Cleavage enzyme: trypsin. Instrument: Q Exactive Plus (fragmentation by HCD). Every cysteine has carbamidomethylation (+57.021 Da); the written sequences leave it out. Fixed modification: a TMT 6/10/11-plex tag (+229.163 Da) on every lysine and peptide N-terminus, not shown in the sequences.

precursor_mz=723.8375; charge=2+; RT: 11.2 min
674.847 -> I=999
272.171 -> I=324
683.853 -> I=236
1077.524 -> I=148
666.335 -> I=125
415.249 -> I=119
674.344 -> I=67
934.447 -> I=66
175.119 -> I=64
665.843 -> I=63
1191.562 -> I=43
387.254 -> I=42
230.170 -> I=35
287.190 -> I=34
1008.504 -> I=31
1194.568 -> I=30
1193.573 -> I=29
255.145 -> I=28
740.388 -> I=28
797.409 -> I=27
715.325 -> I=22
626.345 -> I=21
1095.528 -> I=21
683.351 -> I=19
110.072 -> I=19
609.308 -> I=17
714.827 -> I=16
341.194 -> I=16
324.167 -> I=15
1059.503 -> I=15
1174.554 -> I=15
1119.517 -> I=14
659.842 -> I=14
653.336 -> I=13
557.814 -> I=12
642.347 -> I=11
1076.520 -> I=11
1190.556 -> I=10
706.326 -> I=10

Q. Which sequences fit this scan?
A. GQPNNGPNS[+79.9663]PR (prob. 0.99)

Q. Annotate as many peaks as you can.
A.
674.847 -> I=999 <prec-H3PO4^2>
272.171 -> I=324 <y2>
683.853 -> I=236 <?>
1077.524 -> I=148 <b9-H3PO4>
666.335 -> I=125 <?>
415.249 -> I=119 <b2>
674.344 -> I=67 <?>
934.447 -> I=66 <y9-H3PO4>
175.119 -> I=64 <y1>
665.843 -> I=63 <?>
1191.562 -> I=43 <?>
387.254 -> I=42 <a2>
230.170 -> I=35 <tag ion>
287.190 -> I=34 <b1>
1008.504 -> I=31 <b8>
1194.568 -> I=30 <?>
1193.573 -> I=29 <?>
255.145 -> I=28 <y2-NH3>
740.388 -> I=28 <b5>
797.409 -> I=27 <b6>
715.325 -> I=22 <prec-NH3^2>
626.345 -> I=21 <b4>
1095.528 -> I=21 <?>
683.351 -> I=19 <?>
110.072 -> I=19 <?>
609.308 -> I=17 <?>
714.827 -> I=16 <prec-H2O^2>
341.194 -> I=16 <y3-H3PO4>
324.167 -> I=15 <?>
1059.503 -> I=15 <?>
1174.554 -> I=15 <?>
1119.517 -> I=14 <?>
659.842 -> I=14 <?>
653.336 -> I=13 <?>
557.814 -> I=12 <?>
642.347 -> I=11 <?>
1076.520 -> I=11 <?>
1190.556 -> I=10 <?>
706.326 -> I=10 <?>

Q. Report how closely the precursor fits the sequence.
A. With a calculated m/z of 723.8380, the error comes to -0.8 ppm.

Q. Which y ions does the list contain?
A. y1 and y2.